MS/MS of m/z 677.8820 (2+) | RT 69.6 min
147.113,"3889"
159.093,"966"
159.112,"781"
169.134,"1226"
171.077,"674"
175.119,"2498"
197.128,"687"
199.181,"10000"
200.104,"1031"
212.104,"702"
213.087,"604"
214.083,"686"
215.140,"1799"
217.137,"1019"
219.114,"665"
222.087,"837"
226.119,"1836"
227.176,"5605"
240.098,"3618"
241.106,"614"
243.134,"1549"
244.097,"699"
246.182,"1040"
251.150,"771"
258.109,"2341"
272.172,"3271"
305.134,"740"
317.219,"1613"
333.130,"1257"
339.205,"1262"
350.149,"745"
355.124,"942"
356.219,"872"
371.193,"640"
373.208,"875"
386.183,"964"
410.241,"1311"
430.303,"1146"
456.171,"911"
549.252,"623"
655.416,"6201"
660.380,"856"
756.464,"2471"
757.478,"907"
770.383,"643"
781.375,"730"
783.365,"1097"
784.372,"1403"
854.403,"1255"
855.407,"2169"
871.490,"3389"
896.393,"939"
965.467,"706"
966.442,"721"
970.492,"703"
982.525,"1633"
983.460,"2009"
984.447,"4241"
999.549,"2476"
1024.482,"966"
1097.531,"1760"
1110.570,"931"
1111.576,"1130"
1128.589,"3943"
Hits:
#1 ILEQDTPQLAVK (99%)
Mods: none; Chemical formula: C60H103N15O20; Mass error: -0.7 ppm; Cleavages seen: 9 of 11; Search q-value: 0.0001; Organism: Bombyx mori
Annotated peaks:
147.113,y1
199.181,a2
215.140,int LE-CO
226.119,int PQ
227.176,b2
240.098,int EQ-H2O
243.134,int LE
246.182,y2
258.109,int EQ
317.219,y3
339.205,int PQL
356.219,b3
371.193,int LEQ
410.241,int PQLA
430.303,y4
655.416,y6
756.464,y7
871.490,y8
982.525,y9-NH3
999.549,y9
1128.589,y10

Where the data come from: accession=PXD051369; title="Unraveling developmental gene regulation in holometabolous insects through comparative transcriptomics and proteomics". Organism(s): Bombyx mori. Recorded for this sample: material: whole animal; time: egg, freshly laid (white); stage: egg. Protein digestion was performed with trypsin. Instrument: Orbitrap Exploris 480 (fragmentation by HCD).